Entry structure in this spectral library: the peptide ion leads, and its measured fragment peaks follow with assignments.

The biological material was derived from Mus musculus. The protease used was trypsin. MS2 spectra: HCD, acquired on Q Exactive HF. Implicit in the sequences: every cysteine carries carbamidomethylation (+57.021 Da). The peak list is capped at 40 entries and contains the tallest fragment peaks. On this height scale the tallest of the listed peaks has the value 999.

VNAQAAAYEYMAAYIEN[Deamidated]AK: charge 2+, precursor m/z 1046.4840
120.08 220
129.10 577 y1-H2O
130.09 180 y1-NH3
136.08 666 Imm-Y
138.05 390
147.11 246 y1
171.11 435
173.13 246
175.12 477
183.08 143
200.10 401 internal AQ
201.12 198 y2-NH3
214.12 999 b2
215.14 524 internal IE-CO
218.15 585 y2
228.13 143
243.13 709 internal IE
244.13 148
271.14 148 internal AQA
285.15 571 b3
300.15 493
304.97 695
314.14 234 internal NAQ
333.18 471 y3
356.22 148
413.21 163 b4
462.22 155 y4
575.30 208 y5
626.33 154 b7
729.29 169
738.37 182 y6
809.41 184 y7
865.40 175
1096.55 213
1365.61 154
1466.63 185 y12
1537.67 175 y13
1637.75 171
1652.71 165
1679.78 482 y15
Est. probability: 0.99

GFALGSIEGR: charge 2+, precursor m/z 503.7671
120.08 626 Imm-F
129.10 81
130.09 51
136.08 73
143.12 24 internal LG-CO
147.11 66
157.13 157 internal AL-CO
158.09 75 y1-NH3
169.10 27
171.11 28 internal LG
173.13 32 internal SI-CO
175.12 129 y1
177.10 885 a2
185.13 51 internal AL
195.09 31
201.12 28 internal SI
205.10 902 b2
214.12 34
215.11 31 y2-NH3
219.15 25
222.25 25
231.11 71
232.14 224 y2
239.11 34
240.13 52 internal LGS-H2O
243.13 24 internal IE
258.14 29 internal LGS
276.13 449 b3
299.06 35
326.14 40
344.16 34 y3-NH3
361.18 90 y3
474.27 79 y4
561.30 152 y5
600.31 52 y6-H2O
601.30 34
618.32 999 y6
731.40 347 y7
743.44 27
802.44 288 y8
Est. probability: 0.99

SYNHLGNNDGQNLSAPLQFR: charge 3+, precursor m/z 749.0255
120.08 196 Imm-F
129.10 332
130.09 73
136.08 339 Imm-Y
147.11 203
169.10 78
171.15 242
173.13 197
175.12 375 y1
183.11 76
183.15 136
185.16 77
186.09 80
199.14 247
201.12 84
223.11 271 a2
223.15 150
228.13 80
251.15 261
252.11 186
282.18 765 internal APL
300.19 319
322.18 75 y2
330.69 72 y5²⁺
374.18 193
390.20 77
502.20 88 b4
513.23 151
549.25 87
584.26 176
615.28 68 b5
660.38 587 y5
730.38 71 y13²⁺
731.42 269 y6
818.45 770 y7
929.40 140
931.52 151 y8
1045.58 123 y9
1097.49 999
1297.61 87
Est. probability: 0.99